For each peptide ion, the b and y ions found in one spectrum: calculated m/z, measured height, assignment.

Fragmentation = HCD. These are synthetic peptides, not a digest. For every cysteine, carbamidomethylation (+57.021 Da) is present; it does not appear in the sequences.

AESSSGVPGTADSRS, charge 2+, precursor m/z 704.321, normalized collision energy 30
(201.087; 6) b2
(288.119; 3) b3
(349.183; 8) y3
(395.688; 5) y8²⁺
(464.210; 2) y4
(519.205; 3) b6
(535.247; 2) y5
(618.273; 5) b7
(693.316; 3) y7
(772.347; 2) b9
(790.369; 100) y8
(889.437; 3) y9
(946.459; 8) y10
(1033.491; 5) y11
(1120.523; 3) y12
(1207.555; 4) y13

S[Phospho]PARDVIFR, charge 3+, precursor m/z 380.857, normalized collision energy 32
(175.119; 39) y1
(322.187; 42) y2
(325.187; 15) y5²⁺
(403.238; 10) y6²⁺
(435.271; 25) y3
(438.756; 59) y7²⁺
(487.283; 100) y8²⁺
(534.340; 13) y4
(649.367; 15) y5

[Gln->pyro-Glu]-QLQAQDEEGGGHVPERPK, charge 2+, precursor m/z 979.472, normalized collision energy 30
(225.123; 2) b2
(244.166; 4) y2
(353.182; 29) b3
(400.267; 7) y3
(424.219; 13) b4
(529.309; 2) y4
(552.278; 5) b5
(581.802; 2) y11²⁺
(626.362; 100) y5
(646.323; 9) y12²⁺
(667.305; 5) b6
(703.837; 4) y13²⁺
(725.430; 12) y6
(767.866; 4) y14²⁺
(796.347; 2) b7
(803.384; 7) y15²⁺
(857.893; 7) b16²⁺
(862.489; 4) y7
(867.414; 2) y16²⁺
(906.419; 1) b17²⁺
(919.511; 3) y8
(925.390; 1) b8
(976.532; 4) y9
(1033.554; 13) y10
(1162.596; 6) y11
(1233.513; 21) b12
(1291.639; 5) y12
(1332.582; 23) b13
(1406.666; 8) y13
(1534.724; 2) y14
(1558.677; 1) b15
(1605.762; 1) y15

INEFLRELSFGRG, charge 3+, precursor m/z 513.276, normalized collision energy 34
(228.134; 7) b2
(289.162; 3) y3
(357.177; 2) b3
(436.230; 5) y4
(461.249; 7) y8²⁺
(517.791; 13) y9²⁺
(523.262; 11) y5
(591.325; 26) y10²⁺
(636.346; 4) y6
(655.846; 48) y11²⁺
(712.868; 100) y12²⁺
(765.389; 5) y7
(902.473; 2) b7

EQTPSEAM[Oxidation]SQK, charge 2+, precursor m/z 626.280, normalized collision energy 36
(147.113; 9) y1
(258.108; 56) b2
(359.156; 12) b3
(362.203; 29) y3
(447.205; 45) y8²⁺
(509.239; 23) y4
(580.276; 14) y5
(709.319; 12) y6
(796.351; 45) y7
(893.403; 100) y8
(994.451; 26) y9

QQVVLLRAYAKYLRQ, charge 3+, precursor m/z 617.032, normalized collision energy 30
(147.076; 39) y1
(257.124; 22) b2
(354.214; 5) y5²⁺
(356.193; 3) b3
(389.732; 3) y6²⁺
(416.262; 8) y3
(568.345; 7) b5
(579.325; 20) y4
(584.833; 11) y9²⁺
(641.375; 35) y10²⁺
(697.917; 77) y11²⁺
(707.420; 11) y5
(747.451; 90) y12²⁺
(778.457; 10) y6
(796.985; 100) y13²⁺
(861.015; 12) y14²⁺
(1012.557; 4) y8

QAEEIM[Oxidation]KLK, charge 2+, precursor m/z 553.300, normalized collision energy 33
(147.113; 100) y1
(200.103; 17) b2
(260.197; 38) y2
(329.146; 8) b3
(388.292; 31) y3
(389.231; 12) y6²⁺
(453.752; 6) y7²⁺
(535.327; 42) y4
(648.411; 28) y5
(777.454; 19) y6
(906.496; 34) y7
(977.534; 16) y8

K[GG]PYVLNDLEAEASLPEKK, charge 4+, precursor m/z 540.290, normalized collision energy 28
(147.113; 7) y1
(251.155; 5) y4²⁺
(275.208; 12) y2
(340.198; 10) b2
(351.213; 2) y6²⁺
(358.211; 4) b5²⁺
(386.732; 6) y7²⁺
(404.250; 1) y3
(405.559; 2) y11³⁺
(415.232; 4) b6²⁺
(451.253; 7) y8²⁺
(472.745; 16) b7²⁺
(481.916; 1) y13³⁺
(486.772; 35) y9²⁺
(501.303; 46) y4
(503.261; 25) b3
(519.610; 3) y14³⁺
(529.287; 4) b8²⁺
(551.293; 57) y10²⁺
(593.809; 2) b9²⁺
(602.330; 100) b4
(607.835; 31) y11²⁺
(614.387; 7) y5
(639.339; 2) y17³⁺
(665.348; 37) y12²⁺
(671.349; 2) b17³⁺
(701.419; 17) y6
(715.414; 28) b5
(722.370; 53) y13²⁺
(772.456; 21) y7
(778.912; 10) y14²⁺
(828.446; 2) y15²⁺
(829.457; 5) b6
(901.499; 12) y8
(944.484; 18) b7
(972.536; 14) y9
(1057.568; 1) b8
(1101.579; 6) y10
(1214.663; 1) y11

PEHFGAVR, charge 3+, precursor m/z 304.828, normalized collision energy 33
(175.119; 89) y1
(182.584; 6) b3²⁺
(227.103; 5) b2
(274.187; 20) y2
(343.690; 11) y6²⁺
(345.224; 20) y3
(364.162; 28) b3
(402.246; 100) y4
(549.314; 62) y5

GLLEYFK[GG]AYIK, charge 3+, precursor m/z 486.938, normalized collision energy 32
(147.113; 60) y1
(171.113; 54) b2
(260.197; 39) y2
(284.197; 16) b3
(368.721; 7) y5²⁺
(413.239; 5) b4
(423.260; 35) y3
(442.255; 24) y6²⁺
(494.297; 83) y4
(523.787; 36) y7²⁺
(644.850; 8) y9²⁺
(723.371; 2) b6
(736.435; 75) y5
(883.504; 78) y6
(1046.567; 100) y7
(1175.609; 19) y8